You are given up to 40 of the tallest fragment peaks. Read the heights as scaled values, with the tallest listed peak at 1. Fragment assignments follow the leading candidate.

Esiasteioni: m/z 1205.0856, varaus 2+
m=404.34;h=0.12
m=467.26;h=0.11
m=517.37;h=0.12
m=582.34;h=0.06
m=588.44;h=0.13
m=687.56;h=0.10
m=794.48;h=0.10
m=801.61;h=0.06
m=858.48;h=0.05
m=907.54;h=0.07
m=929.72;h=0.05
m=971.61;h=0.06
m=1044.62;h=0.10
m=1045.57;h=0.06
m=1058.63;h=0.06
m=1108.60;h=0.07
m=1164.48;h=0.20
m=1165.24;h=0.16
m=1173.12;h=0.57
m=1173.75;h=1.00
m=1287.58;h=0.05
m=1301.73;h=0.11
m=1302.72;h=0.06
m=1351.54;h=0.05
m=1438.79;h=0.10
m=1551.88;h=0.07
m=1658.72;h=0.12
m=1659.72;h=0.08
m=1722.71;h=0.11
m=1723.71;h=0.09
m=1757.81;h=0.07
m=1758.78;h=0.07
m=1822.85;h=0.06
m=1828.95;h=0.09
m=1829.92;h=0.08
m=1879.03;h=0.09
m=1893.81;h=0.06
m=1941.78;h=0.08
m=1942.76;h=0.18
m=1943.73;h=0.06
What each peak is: 467.26 is y3, 582.34 is y4, 858.48 is y6, 971.61 is y7, 1108.60 is y8, 1351.54 is y10, 1722.71 is y13, 404.34 is b1, 517.37 is b2, 588.44 is b3, 687.56 is b4, 801.61 is b5, 929.72 is b6, 1058.63 is b7, 1301.73 is b9, 1438.79 is b10, 1551.88 is b11, 1044.62 is b15-H2O²⁺, 1302.72 is b9 13C, 1723.71 is y13 13C
Proposed peptides:
1) [iTRAQ8plex]-VLAVNQENEHLM[Oxidation]EDYER, 99%
Molecular formula: C95[13C]7H161N28[15N]O36S
Error: -0.8 ppm
Explained intensity: 34%
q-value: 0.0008
Measured neutral mass: 2408.157 Da
Order not shown by the fragments: N8-E9, M12-E13, Y15-R17

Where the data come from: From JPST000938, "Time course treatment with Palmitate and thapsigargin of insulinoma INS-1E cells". Organism(s): Rattus rattus. Proteins digested, iTRAQ 8-plex labelled, pooled, fractionated by liquid chromatography (fractions each run separately), analysed by LC-MS/MS on LTQ Orbitrap Velos. Experimental condition: material: INS-1E insulinoma cells; strain: INS-1E. Protein digestion was performed with trypsin. The spectra come from LTQ Orbitrap Velos, and fragmentation was by CID. The fragment scans are low resolution (about ±0.5 m/z).